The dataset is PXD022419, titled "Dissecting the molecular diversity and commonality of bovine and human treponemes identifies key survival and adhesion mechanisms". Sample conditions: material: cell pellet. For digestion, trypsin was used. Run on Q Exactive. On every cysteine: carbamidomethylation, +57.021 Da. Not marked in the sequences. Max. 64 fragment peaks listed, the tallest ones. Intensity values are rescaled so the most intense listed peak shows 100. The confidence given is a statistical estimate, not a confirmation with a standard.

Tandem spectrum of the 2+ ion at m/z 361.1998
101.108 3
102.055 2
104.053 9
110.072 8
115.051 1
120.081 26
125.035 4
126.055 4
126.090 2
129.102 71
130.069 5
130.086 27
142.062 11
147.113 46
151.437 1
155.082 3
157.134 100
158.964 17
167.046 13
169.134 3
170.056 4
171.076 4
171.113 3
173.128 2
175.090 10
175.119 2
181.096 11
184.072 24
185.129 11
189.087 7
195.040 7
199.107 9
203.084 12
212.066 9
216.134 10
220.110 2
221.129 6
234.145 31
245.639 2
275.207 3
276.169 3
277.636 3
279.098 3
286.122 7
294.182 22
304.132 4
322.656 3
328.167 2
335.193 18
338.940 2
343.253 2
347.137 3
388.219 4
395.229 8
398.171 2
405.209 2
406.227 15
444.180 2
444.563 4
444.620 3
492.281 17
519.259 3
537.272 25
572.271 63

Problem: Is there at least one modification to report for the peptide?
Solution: No reportable modification.

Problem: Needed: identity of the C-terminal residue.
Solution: Lysine, K.

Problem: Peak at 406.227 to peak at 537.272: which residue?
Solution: A gap of 131.045 fits methionine (M), residue mass 131.040.

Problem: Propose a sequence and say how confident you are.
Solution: AIMATSK
Match probability: 0.99

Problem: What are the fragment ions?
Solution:
101.108 imm(K)
104.053 imm(M)
129.102 y1-H2O
130.086 y1-NH3
147.113 y1
157.134 a2
171.076 internal TS-H2O
175.090 internal MA-CO
185.129 b2
189.087 internal TS
203.084 internal MA
216.134 y2-H2O
234.145 y2
286.122 internal MAT-H2O
304.132 internal MAT
335.193 y3
388.219 y4-H2O
406.227 y4
519.259 y5-H2O
537.272 y5